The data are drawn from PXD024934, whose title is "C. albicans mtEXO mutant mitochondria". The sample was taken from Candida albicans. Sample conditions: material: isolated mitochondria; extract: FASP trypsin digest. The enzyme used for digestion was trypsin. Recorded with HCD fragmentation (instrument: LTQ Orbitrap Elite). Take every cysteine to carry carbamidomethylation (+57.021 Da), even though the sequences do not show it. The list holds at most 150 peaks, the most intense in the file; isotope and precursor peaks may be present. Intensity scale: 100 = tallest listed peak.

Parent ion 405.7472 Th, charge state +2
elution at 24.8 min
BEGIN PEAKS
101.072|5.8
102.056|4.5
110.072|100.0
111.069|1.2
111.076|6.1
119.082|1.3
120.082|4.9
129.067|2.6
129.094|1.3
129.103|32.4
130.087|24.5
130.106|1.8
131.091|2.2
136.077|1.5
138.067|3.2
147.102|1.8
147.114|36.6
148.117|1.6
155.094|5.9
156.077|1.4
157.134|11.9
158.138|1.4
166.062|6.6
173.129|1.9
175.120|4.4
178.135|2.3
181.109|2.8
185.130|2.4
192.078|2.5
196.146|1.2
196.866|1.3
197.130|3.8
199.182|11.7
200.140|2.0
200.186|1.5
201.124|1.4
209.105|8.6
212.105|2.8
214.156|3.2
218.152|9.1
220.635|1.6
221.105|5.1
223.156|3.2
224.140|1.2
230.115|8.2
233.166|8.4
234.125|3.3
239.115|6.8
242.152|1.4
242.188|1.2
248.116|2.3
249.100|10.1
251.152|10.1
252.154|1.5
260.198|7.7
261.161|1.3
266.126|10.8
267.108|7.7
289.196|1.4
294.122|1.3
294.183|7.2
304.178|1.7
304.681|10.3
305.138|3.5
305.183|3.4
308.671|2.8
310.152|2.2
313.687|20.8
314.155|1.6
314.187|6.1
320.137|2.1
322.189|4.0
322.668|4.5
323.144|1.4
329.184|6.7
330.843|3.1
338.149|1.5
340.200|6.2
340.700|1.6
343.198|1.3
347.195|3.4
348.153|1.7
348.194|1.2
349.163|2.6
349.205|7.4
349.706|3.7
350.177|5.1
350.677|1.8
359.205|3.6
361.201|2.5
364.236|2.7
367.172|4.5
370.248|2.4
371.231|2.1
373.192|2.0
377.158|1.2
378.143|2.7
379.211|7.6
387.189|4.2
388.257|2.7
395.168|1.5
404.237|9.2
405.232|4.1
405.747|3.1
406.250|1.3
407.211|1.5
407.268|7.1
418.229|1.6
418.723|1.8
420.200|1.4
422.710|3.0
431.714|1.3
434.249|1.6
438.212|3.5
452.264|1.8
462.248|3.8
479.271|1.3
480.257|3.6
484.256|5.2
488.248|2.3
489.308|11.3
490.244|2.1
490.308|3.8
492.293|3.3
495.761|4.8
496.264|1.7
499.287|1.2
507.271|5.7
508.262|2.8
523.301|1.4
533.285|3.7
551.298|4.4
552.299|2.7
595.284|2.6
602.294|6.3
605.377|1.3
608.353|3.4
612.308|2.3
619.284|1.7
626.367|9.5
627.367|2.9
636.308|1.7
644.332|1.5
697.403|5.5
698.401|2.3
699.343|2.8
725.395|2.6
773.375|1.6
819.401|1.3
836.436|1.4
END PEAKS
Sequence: LAHTQIK
Probability: 0.99
Mods: none; Formula: C36H63N11O10; Error: +4.8 ppm; Backbone bonds with an ion: 6 of 6; Precursor neutral mass: 809.480 Da
Peak assignments: 110.072 [imm(H)] | 147.114 [y1] | 129.103 [y1-H2O] | 130.087 [y1-NH3] | 313.687 [y5++] | 157.134 [a2] | 489.308 [y4] | 304.681 [y5-H2O++] | 626.367 [y5] | 209.105 [AH internal] | 230.115 [TQ internal] | 260.198 [y2] | 349.205 [y6++] | 239.115 [HT internal] | 340.200 [y6-H2O++] | 314.187 [y5++ isotope] | 111.076 [imm(H) isotope] | 101.072 [imm(Q)] | 697.403 [y6] | 221.105 [HT-H2O internal] | 367.172 [HTQ internal] | 551.298 [b5] | 322.189 [b3] | 490.308 [y4 isotope] | 533.285 [b5-H2O] | 349.706 [y6++ isotope] | 480.257 [HTQI internal] | 438.212 [AHTQ internal] | 305.183 [y5-H2O++ isotope] | 608.353 [y5-H2O] | 214.156 [QI-CO internal] | 405.747 [precursor++] | 627.367 [y5 isotope] | 212.105 [TQ-H2O internal] | 181.109 [AH-CO internal] | 388.257 [y3] | 552.299 [b5 isotope] | 349.163 [HTQ-H2O internal] | 370.248 [y3-H2O] | 185.130 [b2] | 698.401 [y6 isotope] | 310.152 [AHT internal] | 131.091 [y1-NH3 isotope] | 371.231 [y3-NH3] | 130.106 [y1-H2O isotope] | 304.178 [b3-H2O] | 148.117 [y1 isotope] | 340.700 [y6-H2O++ isotope] | 158.138 [a2 isotope] | 523.301 [a5] | 242.152 [QI internal] | 343.198 [TQI internal] | 406.250 [precursor++ isotope] | 242.188 [y2-H2O]